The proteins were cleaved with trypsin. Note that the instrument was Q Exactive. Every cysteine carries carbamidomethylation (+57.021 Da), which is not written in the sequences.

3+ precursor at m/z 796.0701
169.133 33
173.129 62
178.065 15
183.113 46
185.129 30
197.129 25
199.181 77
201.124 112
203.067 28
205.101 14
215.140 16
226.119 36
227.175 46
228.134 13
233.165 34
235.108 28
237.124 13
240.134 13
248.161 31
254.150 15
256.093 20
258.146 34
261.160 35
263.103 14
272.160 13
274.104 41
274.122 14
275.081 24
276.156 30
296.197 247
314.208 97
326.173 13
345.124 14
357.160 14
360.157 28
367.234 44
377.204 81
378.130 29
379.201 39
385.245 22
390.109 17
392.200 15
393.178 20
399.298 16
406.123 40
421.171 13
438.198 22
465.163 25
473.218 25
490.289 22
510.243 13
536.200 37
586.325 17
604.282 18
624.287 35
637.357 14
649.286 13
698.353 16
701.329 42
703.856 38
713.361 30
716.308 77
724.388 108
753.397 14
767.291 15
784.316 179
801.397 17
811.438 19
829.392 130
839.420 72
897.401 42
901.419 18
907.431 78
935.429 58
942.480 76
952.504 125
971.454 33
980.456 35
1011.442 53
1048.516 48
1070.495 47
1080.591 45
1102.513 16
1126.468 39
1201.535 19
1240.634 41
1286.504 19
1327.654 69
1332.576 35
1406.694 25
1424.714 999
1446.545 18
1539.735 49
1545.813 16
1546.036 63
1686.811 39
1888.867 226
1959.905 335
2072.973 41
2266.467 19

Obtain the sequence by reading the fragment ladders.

The neutral mass calculated from the precursor m/z 796.0701 and charge 3+ is 2385.188 Da.

y ladder (C-terminus first), start = water + proton (19.018):
y2 276.156: +257.138 = a mass that would fit E + K, or R + T
y3 377.204: +101.048 = T
y4 490.289: +113.085 = L/I
y5 637.357: +147.068 = F
y6 724.388: +87.031 = S
y7 839.420: +115.032 = D
y8 952.504: +113.084 = L/I
y9 1080.591: +128.087 = K
y10 1240.634: +160.043 = C(+57.02)
y11 1327.654: +87.020 = S
y12 1424.714: +97.060 = P
y13 1539.735: +115.021 = D
y14 1686.811: +147.076 = F
y16 1888.867: +202.056 = a mass that would fit D + S
y17 1959.905: +71.038 = A
y18 2072.973: +113.068 = L/I
Remaining mass between the last y ion and MH+: 313.22 = a gap of unknown composition

Here is the b series, read from the N-terminus and starting from a proton (1.007):
b2 201.124: +200.117 = a mass that would fit L/I + S, or T + V
b3 314.208: +113.084 = L/I

These singly charged ions give only part of the sequence: [200.117]LLA[202.056]FDPSCKLDSFLT[257.138]. L stands for leucine or isoleucine, which have the same mass.

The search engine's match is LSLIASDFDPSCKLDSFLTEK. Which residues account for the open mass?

LS weighs 200.116, for the gap of 200.117.
SD weighs 202.059, for the gap of 202.056.
EK weighs 257.138, for the gap of 257.138.
Its calculated mass is 2385.177 Da, and the precursor gives 2385.188.

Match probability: 99%
Explained peaks: 276.16 = y2 | 377.20 = y3 | 490.29 = y4 | 637.36 = y5 | 724.39 = y6 | 839.42 = y7 | 952.50 = y8 | 1080.59 = y9 | 1240.63 = y10 | 1327.65 = y11 | 1424.71 = y12 | 1539.74 = y13 | 1686.81 = y14 | 901.42 = y15++ | 1888.87 = y16 | 1959.91 = y17 | 980.46 = y17++ | 2072.97 = y18 | 201.12 = b2 | 314.21 = b3 | 258.15 = y2-H2O | 1406.69 = y12-H2O | 703.86 = y12-H2O++ | 971.45 = y17-H2O++ | 183.11 = b2-H2O | 296.20 = b3-H2O | 173.13 = a2 | 185.13 = IA internal | 197.13 = LT-H2O internal | 199.18 = LI-CO internal | 203.07 = SD internal | 215.14 = LT internal | 227.18 = LI internal | 233.17 = FL-CO internal | 235.11 = SF internal | 254.15 = IAS-H2O internal | 256.09 = ASD-H2O internal | 261.16 = FL internal | 263.10 = DF internal | 272.16 = IAS internal | 274.10 = ASD internal | 345.12 = PSC internal | 360.16 = FDP internal | 378.13 = DFD internal | 385.25 = SLIA internal | 421.17 = ASDF internal | 465.16 = SDFD internal | 473.22 = PSCK internal | 701.33 = PSCKLD internal